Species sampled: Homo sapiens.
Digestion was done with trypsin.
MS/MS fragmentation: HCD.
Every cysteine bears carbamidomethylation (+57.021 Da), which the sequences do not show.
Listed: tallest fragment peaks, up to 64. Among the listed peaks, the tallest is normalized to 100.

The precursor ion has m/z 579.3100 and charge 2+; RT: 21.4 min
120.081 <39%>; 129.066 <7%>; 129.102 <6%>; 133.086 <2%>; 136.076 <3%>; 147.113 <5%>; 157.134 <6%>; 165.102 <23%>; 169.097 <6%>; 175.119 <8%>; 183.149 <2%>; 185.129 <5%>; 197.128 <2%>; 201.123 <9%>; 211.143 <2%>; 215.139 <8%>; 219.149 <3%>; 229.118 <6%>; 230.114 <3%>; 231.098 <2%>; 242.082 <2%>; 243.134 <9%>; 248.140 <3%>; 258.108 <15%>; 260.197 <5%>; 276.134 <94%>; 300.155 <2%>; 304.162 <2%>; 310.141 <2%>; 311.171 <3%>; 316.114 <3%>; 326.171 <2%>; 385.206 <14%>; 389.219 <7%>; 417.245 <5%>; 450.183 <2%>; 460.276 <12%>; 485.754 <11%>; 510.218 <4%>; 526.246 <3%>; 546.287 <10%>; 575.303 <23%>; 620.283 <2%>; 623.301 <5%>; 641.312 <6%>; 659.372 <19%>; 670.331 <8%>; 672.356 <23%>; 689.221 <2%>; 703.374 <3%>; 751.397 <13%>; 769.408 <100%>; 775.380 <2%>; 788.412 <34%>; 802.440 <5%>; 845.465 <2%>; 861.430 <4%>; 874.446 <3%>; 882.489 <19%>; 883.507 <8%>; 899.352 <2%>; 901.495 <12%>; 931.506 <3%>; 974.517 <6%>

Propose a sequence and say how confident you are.
FQIPPN[Deamidated]AELK
Match probability: 0.90

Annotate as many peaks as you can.
120.081 [immonium F], 129.102 [y1-H2O], 147.113 [y1], 183.149 [IP-CO internal], 211.143 [IP internal], 215.139 [EL-CO internal], 243.134 [EL internal], 248.140 [a2], 260.197 [y2], 276.134 [b2], 310.141 [PPN[Deamidated] internal], 316.114 [N[Deamidated]AE internal], 385.206 [y7²⁺], 389.219 [b3], 460.276 [y4], 510.218 [PPN[Deamidated]AE internal], 575.303 [y5], 623.301 [PPN[Deamidated]AEL internal], 672.356 [y6], 751.397 [y7-H2O], 769.408 [y7], 882.489 [y8]

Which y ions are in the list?
y1, y2, y4, y5, y6, y7 and y8.

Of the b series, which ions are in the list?
b2 and b3.

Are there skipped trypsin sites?
No.